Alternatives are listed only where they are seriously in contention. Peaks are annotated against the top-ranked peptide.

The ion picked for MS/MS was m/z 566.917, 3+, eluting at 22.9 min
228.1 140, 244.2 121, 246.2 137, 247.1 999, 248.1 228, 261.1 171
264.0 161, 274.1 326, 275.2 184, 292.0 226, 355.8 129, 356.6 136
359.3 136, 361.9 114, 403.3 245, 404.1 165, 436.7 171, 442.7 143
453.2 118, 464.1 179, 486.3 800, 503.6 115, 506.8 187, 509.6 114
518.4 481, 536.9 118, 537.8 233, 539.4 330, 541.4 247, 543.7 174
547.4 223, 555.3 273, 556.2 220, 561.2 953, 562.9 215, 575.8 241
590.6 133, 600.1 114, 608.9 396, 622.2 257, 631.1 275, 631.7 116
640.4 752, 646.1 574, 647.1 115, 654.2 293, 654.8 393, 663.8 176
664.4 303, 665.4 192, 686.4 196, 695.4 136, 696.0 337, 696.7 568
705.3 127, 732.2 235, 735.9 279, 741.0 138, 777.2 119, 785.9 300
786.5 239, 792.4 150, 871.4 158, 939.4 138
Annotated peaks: 561.2 -> precursor-H2O³⁺; 640.4 -> y10²⁺; 518.4 -> y8²⁺; 274.1 -> b2-H2O; 664.4 -> b5; 785.9 -> y12²⁺; 575.8 -> y9²⁺; 292.0 -> b2; 261.1 -> y2; 244.2 -> y2-NH3
Top hit: QYQEDM[Oxidation]RDENLNK
Probability correct: 0.99
Other possibilities: none in contention
Molecular formula: C68H107N21O28S
Monoisotopic mass: 1697.7315 Da
Measured neutral mass: 1697.729 Da

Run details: The sample was sourced from Arabidopsis thaliana. Experimental condition: genotype: DCS5 overexpression (YFP tag); treatment: immunoprecipitation bait DCS5 (YFP tag). The protein sample was treated with trypsin for digestion. The instrument was Orbitrap Fusion, and the fragmentation method was HCD. MS2 resolution: low (0.5 m/z tolerance).